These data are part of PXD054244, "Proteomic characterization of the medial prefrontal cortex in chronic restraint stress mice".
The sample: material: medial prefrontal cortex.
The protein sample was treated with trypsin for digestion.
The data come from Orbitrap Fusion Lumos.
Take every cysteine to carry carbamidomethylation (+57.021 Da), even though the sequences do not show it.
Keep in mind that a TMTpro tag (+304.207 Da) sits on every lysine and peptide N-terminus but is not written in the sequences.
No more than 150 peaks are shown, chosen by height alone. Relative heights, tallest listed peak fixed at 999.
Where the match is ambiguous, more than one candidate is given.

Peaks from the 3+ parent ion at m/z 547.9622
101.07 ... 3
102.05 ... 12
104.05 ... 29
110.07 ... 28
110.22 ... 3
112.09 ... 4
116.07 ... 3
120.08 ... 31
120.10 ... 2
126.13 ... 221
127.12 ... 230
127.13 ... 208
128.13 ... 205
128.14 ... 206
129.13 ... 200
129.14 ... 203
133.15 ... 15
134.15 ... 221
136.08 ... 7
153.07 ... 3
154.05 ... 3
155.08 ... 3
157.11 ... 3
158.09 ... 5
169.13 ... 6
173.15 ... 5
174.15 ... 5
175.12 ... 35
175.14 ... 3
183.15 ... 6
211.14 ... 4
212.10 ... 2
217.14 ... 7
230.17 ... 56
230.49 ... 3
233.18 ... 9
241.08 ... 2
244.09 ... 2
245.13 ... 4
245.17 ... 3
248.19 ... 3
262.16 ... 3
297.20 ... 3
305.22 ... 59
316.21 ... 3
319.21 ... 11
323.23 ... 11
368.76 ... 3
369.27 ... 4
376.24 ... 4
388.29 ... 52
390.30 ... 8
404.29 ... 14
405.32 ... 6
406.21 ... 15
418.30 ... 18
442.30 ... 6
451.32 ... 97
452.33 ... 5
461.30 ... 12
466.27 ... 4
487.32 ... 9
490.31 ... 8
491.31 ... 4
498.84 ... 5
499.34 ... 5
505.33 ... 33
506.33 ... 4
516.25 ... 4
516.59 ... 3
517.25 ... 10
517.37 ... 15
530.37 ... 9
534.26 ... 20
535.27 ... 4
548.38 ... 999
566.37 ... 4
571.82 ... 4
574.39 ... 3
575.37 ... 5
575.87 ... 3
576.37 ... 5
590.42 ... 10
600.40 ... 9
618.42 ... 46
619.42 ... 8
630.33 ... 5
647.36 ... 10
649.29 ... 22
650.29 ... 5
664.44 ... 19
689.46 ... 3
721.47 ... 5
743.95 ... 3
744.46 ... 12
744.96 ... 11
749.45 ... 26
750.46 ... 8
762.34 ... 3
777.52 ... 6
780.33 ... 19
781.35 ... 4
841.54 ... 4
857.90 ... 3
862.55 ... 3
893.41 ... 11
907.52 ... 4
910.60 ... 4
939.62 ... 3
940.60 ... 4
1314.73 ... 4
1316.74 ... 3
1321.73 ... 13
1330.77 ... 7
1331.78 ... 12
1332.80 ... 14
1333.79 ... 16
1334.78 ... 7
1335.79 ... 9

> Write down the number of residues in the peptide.
12 residues.

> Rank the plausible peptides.
VTLMLMDQGSSR
Confidence in the match: 99%

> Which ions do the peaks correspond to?
175.12 -> y(1), 406.21 -> y(4), 534.26 -> y(5), 649.29 -> y(6), 780.33 -> y(7), 893.41 -> y(8), 404.29 -> b(1), 505.33 -> b(2), 618.42 -> b(3), 749.45 -> b(4), 862.55 -> b(5), 157.11 -> y(1)-H2O, 158.09 -> y(1)-NH3, 245.13 -> y(2)-NH3, 516.25 -> y(5)-H2O, 487.32 -> b(2)-H2O, 600.40 -> b(3)-H2O, 590.42 -> a(3), 101.07 -> Imm-Q, 104.05 -> Imm-M, 112.09 -> Imm-R-NH3, 305.22 -> intact tag, 126.13 -> reporter ion, 127.12 -> reporter ion, 127.13 -> reporter ion, 128.13 -> reporter ion, 128.14 -> reporter ion, 129.13 -> reporter ion, 129.14 -> reporter ion, 133.15 -> reporter ion, 134.15 -> reporter ion, 506.33 -> b(2) M+1, 535.27 -> y(5) M+1, 619.42 -> b(3) M+1, 750.46 -> b(4) M+1

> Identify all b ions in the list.
b1, b2, b3, b4 and b5.

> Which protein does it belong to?
TNF receptor-associated factor 3 (Traf3, Q60803), residues 493 to 504.

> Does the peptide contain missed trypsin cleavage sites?
No missed sites.

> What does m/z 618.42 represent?
m/z 618.42 is b(3): the first 3 residues (VTL), charge 1+.